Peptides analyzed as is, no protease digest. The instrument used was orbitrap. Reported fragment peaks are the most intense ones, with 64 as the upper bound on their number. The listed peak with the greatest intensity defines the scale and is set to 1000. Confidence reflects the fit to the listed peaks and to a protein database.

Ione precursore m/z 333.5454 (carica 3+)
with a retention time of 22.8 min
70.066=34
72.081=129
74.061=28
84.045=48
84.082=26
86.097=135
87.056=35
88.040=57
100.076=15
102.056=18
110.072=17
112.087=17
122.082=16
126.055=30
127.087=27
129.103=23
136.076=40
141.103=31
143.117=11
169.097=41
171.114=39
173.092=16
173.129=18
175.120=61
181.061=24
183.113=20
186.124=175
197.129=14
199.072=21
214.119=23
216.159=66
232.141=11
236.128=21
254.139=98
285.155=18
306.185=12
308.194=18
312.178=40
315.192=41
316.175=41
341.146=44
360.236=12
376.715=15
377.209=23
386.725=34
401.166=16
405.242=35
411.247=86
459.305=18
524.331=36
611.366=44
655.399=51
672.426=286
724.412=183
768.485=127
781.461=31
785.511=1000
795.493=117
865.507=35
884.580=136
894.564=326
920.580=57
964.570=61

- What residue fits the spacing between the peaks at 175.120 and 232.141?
  The residue mass of glycine (G) is 57.021, which matches the gap of 57.021.

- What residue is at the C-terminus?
  The residue is arginine (R).

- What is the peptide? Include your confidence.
  NVLGRVKGR, probability 99%

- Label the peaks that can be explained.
  Imm-V 72.081
Imm-K-NH3 84.082
Imm-L/I 86.097
a1+ 87.056
Imm-R-NH3 112.087
internal LG-CO 143.117
internal LG 171.114
y1+ 175.120
a2+ 186.124
b2+ 214.119
y2+ 232.141
y3+ 360.236
y4+ 459.305
y6-NH3+ 655.399
y6+ 672.426
y7-NH3+ 768.485
y7+ 785.511
y8+ 884.580

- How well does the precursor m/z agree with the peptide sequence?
  The m/z calculates to 333.5454, so the error is -0.1 ppm.

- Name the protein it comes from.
  Nuclear pore membrane glycoprotein 210 (NUP210, Q8TEM1), residues 1242 to 1250.

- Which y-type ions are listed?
  y1, y2, y3, y4, y6, y7 and y8.

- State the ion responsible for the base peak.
  The identity of the m/z 785.511 peak is y7+: the last 7 residues (LGRVKGR), charge 1+.